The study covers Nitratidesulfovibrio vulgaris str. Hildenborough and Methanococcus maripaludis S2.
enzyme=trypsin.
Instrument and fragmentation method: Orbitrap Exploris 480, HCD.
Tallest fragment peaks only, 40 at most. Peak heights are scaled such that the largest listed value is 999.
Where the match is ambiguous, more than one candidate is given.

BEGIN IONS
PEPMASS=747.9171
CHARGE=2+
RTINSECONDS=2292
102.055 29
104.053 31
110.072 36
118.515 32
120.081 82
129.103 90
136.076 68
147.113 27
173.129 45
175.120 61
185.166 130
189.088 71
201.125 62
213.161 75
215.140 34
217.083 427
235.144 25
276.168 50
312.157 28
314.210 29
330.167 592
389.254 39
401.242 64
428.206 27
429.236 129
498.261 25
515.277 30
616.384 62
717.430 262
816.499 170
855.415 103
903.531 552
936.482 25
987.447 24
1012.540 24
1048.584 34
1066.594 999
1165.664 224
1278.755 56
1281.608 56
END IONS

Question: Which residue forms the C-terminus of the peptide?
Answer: Arginine, written R.

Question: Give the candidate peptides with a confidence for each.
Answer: SELVYSVTNILTR, 99%

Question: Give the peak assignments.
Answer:
175.120	y1
276.168	y2
389.254	y3
616.384	y5
717.430	y6
816.499	y7
903.531	y8
1066.594	y9
1165.664	y10
1278.755	y11
217.083	b2
330.167	b3
429.236	b4
1048.584	y9-H2O
312.157	b3-H2O
189.088	a2
401.242	a4
173.129	VT-CO internal
185.166	LV-CO internal
201.125	VT internal
213.161	LV internal
215.140	LT internal
102.055	imm E
136.076	imm Y

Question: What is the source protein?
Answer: Organic solvent tolerance protein, putative (DVU_0954, Q72DH5, Nitratidesulfovibrio vulgaris), residues 559 to 571.

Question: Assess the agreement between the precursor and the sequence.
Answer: Calculated m/z 747.9118 implies an error of +7.1 ppm.

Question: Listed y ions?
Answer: y1, y2, y3, y5, y6, y7, y8, y9, y10 and y11.